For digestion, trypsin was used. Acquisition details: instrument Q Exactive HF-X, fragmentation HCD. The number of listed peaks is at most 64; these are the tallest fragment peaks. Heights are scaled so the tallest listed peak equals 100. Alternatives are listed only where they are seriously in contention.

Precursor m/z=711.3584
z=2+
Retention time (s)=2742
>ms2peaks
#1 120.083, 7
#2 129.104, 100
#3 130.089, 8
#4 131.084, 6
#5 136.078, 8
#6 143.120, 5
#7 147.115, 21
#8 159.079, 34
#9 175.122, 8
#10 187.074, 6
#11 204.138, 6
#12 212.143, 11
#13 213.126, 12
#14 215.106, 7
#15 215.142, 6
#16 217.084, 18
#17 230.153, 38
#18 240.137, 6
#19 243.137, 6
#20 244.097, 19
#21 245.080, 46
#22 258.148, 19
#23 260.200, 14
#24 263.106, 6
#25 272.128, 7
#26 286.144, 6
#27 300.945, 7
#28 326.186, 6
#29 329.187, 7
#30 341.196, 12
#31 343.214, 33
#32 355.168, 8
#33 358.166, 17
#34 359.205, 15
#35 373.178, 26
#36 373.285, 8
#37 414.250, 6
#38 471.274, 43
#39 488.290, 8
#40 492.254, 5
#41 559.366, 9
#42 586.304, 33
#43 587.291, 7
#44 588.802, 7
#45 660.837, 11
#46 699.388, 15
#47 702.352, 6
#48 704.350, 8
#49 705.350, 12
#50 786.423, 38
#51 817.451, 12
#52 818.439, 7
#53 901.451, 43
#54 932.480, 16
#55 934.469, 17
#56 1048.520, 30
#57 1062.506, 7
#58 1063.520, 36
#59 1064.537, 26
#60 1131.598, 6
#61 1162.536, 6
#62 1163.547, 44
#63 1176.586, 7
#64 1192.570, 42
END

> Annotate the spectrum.
m/z 147.115: y1
m/z 260.200: y2
m/z 373.285: y3
m/z 559.366: y4
m/z 817.451: y6
m/z 932.480: y7
m/z 1063.520: y8
m/z 1192.570: y9
m/z 660.837: y10++
m/z 230.153: b2
m/z 1162.536: b9
m/z 129.104: y1-H2O
m/z 130.089: y1-NH3
m/z 212.143: b2-H2O
m/z 213.126: b2-NH3
m/z 702.352: parent-H2O++

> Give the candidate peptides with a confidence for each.
- TKEMDEEWLLK (prob. 90%)
Apparently also in the isolation window: TGVDFDSLDGAPAR [z=2] - b2 159.079, y1 175.122, b3 258.148, y3 343.214, b4 373.178, y4 414.250, y5 471.274, y6 586.304, y7 699.388, y8 786.423, y9 901.451, y10 1048.520, y11 1163.547